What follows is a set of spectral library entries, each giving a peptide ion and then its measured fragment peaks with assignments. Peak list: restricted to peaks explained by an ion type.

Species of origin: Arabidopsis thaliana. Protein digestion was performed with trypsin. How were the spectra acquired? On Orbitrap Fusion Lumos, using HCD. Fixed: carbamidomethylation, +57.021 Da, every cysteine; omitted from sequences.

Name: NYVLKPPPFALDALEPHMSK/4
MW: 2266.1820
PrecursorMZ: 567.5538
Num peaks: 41
157.134 10 internal AL-CO
185.129 8 internal AL
185.165 11 internal VL-CO
213.160 6 internal VL
215.139 12 internal LE-CO
229.119 6 internal LD
234.145 7 y2+
235.119 11 internal PH
235.145 6 internal YV-CO
242.187 12 internal LK
243.134 6 internal LE
250.119 100 a2+
263.139 11 internal YV
278.114 36 b2+
300.154 28 y5++
355.669 6 y6-H2O++
365.186 12 y3+
377.182 28 b3+
421.215 6 y7++
439.235 6 internal PPPF
456.735 8 y8++
502.245 10 y4+
510.272 8 internal PPPFA
514.249 10 y9++
550.618 13 y15+++
570.792 7 y10++
581.289 6 y5-H2O+
599.299 85 y5+
606.311 6 y11++
623.357 5 internal PPPFAL
710.333 13 y6-H2O+
728.349 32 y6+
776.898 30 y14++
825.424 63 y15++
841.427 24 y7+
889.475 5 y16++
889.975 6 y16++ M+1
912.464 24 y8+
1027.490 38 y9+
1140.575 8 y10+
1211.614 6 y11+
Estimated confidence: 0.99

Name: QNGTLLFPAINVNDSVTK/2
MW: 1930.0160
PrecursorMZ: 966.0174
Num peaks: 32
169.096 10 internal PA
225.097 8 b2-H2O+
226.082 6 b2-NH3+
227.175 5 internal LL
228.133 5 internal IN
243.108 9 b2+
248.160 10 y2+
255.108 9 internal NGT-H2O
273.119 6 internal NGT
282.181 7 internal PAI
383.168 12 b4-H2O+
384.152 20 b4-NH3+
396.225 8 internal PAIN
401.179 6 b4+
434.262 9 y4+
495.292 11 internal PAINV
496.254 10 b5-H2O+
497.236 25 b5-NH3+
549.288 7 y5+
609.332 13 b6-H2O+
610.323 10 b6-NH3+
663.332 17 y6+
756.403 9 b7-H2O+
762.398 10 y7+
876.443 17 y8+
989.522 11 y9+
1060.561 7 y10+
1140.598 9 y11-NH3+
1157.617 100 y11+
1287.663 6 y12-NH3+
1304.679 34 y12+
1417.759 15 y13+
Estimated confidence: 0.99

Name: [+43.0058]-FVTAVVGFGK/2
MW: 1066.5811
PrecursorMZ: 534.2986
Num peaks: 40
120.081 27 Imm-F
129.103 4 y1-H2O+
145.098 2 internal TA-CO
147.113 3 y1+
163.087 62 a1+
173.093 5 internal TA
173.129 3 internal VT-CO
183.113 1 internal VT-H2O
186.124 3 y2-H2O+
191.082 100 b1+
199.145 1 internal VV
201.124 3 internal VT
204.135 15 y2+
254.151 2 y5++
256.166 1 internal VVG
262.156 3 a2+
272.162 7 internal VTA
290.151 26 b2+
304.167 1 internal VGF
327.204 1 internal AVVG
351.204 13 y3+
361.188 1 internal VGFG
371.230 4 internal VTAV
373.188 21 b3-H2O+
380.723 1 y8-H2O++
389.728 2 y8++
391.199 6 b3+
408.226 36 y4+
430.257 5 y9-H2O++
444.226 17 b4-H2O+
462.237 6 b4+
507.294 33 y5+
525.293 2 precursor-H2O++
561.305 4 b5+
606.363 35 y6+
677.401 36 y7+
760.438 3 y8-H2O+
778.448 98 y8+
859.505 2 y9-H2O+
877.517 25 y9+
Estimated confidence: 0.90

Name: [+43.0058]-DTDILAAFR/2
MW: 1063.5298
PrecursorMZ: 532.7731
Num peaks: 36
120.081 2 Imm-F
131.045 8 a1+
158.093 1 y1-NH3+
159.040 17 b1+
175.119 10 y1+
189.087 4 internal TD-CO
199.072 6 internal TD-H2O
199.181 1 internal IL-CO
201.124 3 internal DI-CO
217.083 13 internal TD
227.176 1 internal IL
229.119 1 internal DI
242.078 8 b2-H2O+
256.166 1 internal LAA
260.088 5 b2+
305.162 4 y2-NH3+
312.157 2 internal TDI-H2O
322.188 11 y2+
330.167 3 internal TDI
357.105 36 b3-H2O+
375.116 30 b3+
376.199 3 y3-NH3+
393.226 23 y3+
444.752 2 y8-H2O++
447.237 2 y4-NH3+
460.205 7 a4+
464.263 66 y4+
470.190 3 b4-H2O+
488.200 15 b4+
560.322 2 y5-NH3+
577.347 100 y5+
601.285 4 b5+
672.321 1 b6+
690.431 29 y6+
805.458 22 y7+
906.506 9 y8+
Estimated confidence: 0.90

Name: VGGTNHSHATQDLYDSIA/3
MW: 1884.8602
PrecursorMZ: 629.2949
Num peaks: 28
173.092 3 internal AT
173.128 6 internal SI-CO
201.123 7 internal SI
203.065 3 internal DS
203.139 4 y2+
229.118 4 internal DL
279.098 5 internal YD
345.141 4 internal TQD
348.118 6 internal YDS-H2O
366.129 4 internal YDS
481.726 4 b10++
536.745 4 b11-H2O++
545.752 6 b11++
594.264 10 b12-H2O++
594.760 10 b12-NH3++
603.268 100 b12++
650.802 6 b13-H2O++
659.810 38 b13++
732.343 3 b14-H2O++
741.342 9 b14++
789.847 3 b15-H2O++
790.354 10 b8+
798.855 21 b15++
833.368 13 b16-H2O++
842.372 7 b16++
962.444 4 b10+
1205.527 6 b12+
1318.616 3 b13+
Estimated confidence: 0.99